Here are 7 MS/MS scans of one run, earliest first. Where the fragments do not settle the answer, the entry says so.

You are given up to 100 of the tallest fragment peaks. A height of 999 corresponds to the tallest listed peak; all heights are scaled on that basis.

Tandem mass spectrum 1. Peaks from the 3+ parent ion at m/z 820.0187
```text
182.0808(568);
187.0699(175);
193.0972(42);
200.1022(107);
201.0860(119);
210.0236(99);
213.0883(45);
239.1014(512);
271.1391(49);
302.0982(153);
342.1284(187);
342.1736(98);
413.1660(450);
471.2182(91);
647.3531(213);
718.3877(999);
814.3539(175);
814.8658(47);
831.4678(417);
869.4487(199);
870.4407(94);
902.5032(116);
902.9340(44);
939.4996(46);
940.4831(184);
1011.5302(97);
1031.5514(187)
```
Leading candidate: AGAAAEAGKAAAAEADADDM(ox)ADADAGY as its M+2 isotope - fairly confident
Theoretical neutral mass: 2455.0081 Da
Bonds covered: 9 of 26
Fragment ions:
182.0808: y1
239.1014: y2
200.1022: b3
271.1391: b4
342.1736: b5
471.2182: b6
869.4487: b11
940.4831: b12
814.3539: b19++
302.0982: DAD internal

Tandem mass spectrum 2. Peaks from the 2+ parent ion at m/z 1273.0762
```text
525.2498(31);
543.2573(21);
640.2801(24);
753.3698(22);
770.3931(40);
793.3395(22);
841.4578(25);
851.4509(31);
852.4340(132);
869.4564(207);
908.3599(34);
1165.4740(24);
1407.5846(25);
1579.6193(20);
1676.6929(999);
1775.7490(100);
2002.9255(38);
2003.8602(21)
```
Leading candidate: C(pyrocam)KATVNLVPGDEIAADDEGESESR - doubtful
Fragment ions:
793.3395: y7
908.3599: y8
1165.4740: y11
1407.5846: y13
1579.6193: y15
1676.6929: y16
1775.7490: y17
543.2573: b5
770.3931: b7
869.4564: b8
525.2498: b5-H2O
640.2801: b6-NH3
753.3698: b7-NH3
851.4509: b8-H2O
852.4340: b8-NH3
841.4578: a8

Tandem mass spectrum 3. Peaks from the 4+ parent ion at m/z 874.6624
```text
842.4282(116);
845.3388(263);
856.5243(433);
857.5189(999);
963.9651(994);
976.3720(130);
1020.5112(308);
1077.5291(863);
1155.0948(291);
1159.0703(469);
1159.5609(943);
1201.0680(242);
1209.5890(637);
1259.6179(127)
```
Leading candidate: ALEQGDC(cam)AMVTYNLNEQAERPVLDYAAEHGK as its M+3 isotope - fairly confident
Theoretical neutral mass: 3491.6086 Da
Bonds covered: 8 of 30
Fragment ions:
842.4282: y15++
963.9651: y17++
1020.5112: y18++
1077.5291: y19++
1159.0703: y20++
1209.5890: y21++
845.3388: b8
976.3720: b9
1201.0680: y21-NH3++

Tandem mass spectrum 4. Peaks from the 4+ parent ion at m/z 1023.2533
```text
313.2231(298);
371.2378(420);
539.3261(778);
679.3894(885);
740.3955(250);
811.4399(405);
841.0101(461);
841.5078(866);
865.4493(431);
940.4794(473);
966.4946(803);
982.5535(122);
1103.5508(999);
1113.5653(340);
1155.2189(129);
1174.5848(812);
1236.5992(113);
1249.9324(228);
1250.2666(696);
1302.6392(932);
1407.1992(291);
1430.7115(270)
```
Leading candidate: ALGVGEVVASNHPGYQPGDHVSGALGVQDYFTGEPQGLHK as its M+2 isotope - tentative
Fragment ions:
679.3894: y6
865.4493: y8
966.4946: y9
1113.5653: y10
1249.9324: y36+++
1250.2666: y36+++ isotope

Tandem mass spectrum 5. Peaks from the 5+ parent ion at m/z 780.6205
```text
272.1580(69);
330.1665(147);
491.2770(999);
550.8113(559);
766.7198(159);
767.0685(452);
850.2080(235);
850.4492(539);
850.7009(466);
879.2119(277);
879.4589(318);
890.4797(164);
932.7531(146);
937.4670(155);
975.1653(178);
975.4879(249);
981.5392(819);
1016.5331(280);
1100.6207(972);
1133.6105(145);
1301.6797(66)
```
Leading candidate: AVTLDPNGLHVMLMGLHNQVKEGDKVPLTLTIEDAK as its M+2 isotope - tentative or AVTLDPN(deam)GLHVMLMGLHNQVKEGDKVPLTLTIEDAK as its M+1 isotope - doubtful
A deamidated peptide is hard to tell from a heavier isotope of the unmodified one.
Fragment ions (first sequence):
890.4797: y8
1100.6207: y10
550.8113: y10++
272.1580: b3
330.1665: y6-NH3++

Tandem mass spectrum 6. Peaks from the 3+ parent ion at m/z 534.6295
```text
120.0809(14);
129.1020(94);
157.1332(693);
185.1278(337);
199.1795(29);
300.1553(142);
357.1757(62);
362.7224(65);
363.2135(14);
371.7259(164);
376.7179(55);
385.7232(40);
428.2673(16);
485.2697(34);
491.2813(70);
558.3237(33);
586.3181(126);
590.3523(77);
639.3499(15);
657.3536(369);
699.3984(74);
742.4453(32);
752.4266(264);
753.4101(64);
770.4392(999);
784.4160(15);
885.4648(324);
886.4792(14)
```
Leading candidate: LDQKTIDAEVNRAK as its M+1 isotope - tentative or QGASALEELLVGSVTK - doubtful
More than one peptide fits the precursor and some of the fragments.
Fragment ions (first sequence):
357.1757: b3
485.2697: b4
586.3181: b5
699.3984: b6
885.4648: b8
129.1020: y1-H2O
558.3237: a5

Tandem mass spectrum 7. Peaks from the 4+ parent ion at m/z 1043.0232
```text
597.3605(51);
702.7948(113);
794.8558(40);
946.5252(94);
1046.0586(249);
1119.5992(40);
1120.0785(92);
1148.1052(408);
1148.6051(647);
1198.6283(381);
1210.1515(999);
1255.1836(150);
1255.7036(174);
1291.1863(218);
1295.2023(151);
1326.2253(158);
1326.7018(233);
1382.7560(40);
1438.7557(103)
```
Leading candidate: QAIDSDNNQTGQMLAALTGFAQGTFASKVEVAGDKLNVTR as its M+2 isotope - doubtful or QAIDSDNN(deam)QTGQMLAALTGFAQGTFASKVEVAGDKLNVTR as its M+1 isotope - doubtful or QAIDSDN(deam)NQTGQMLAALTGFAQGTFASKVEVAGDKLNVTR as its M+1 isotope - doubtful or Q(deam)AIDSDNNQTGQMLAALTGFAQGTFASKVEVAGDKLNVTR as its M+1 isotope - doubtful
A deamidated peptide is hard to tell from a heavier isotope of the unmodified one.
Fragment ions (first sequence):
946.5252: y18++
1046.0586: y20++
1119.5992: y21++
1148.1052: y22++
1198.6283: y23++
1255.1836: y24++
1326.2253: y26++
1382.7560: y27++
1148.6051: y22++ isotope

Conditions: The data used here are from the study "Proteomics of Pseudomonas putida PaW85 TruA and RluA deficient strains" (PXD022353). The sample under study is from Pseudomonas putida KT2440. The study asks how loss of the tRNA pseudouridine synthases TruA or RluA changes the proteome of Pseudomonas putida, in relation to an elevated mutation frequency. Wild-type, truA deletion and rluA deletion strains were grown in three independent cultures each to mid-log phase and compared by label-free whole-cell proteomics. The sample: strain: PaW85 (KT2440 isogenic); material: whole cells; genotype: truA deletion; medium: M9 glucose + casamino acids; time: mid-log phase. The digesting enzyme was trypsin. Instrument = LTQ Orbitrap XL.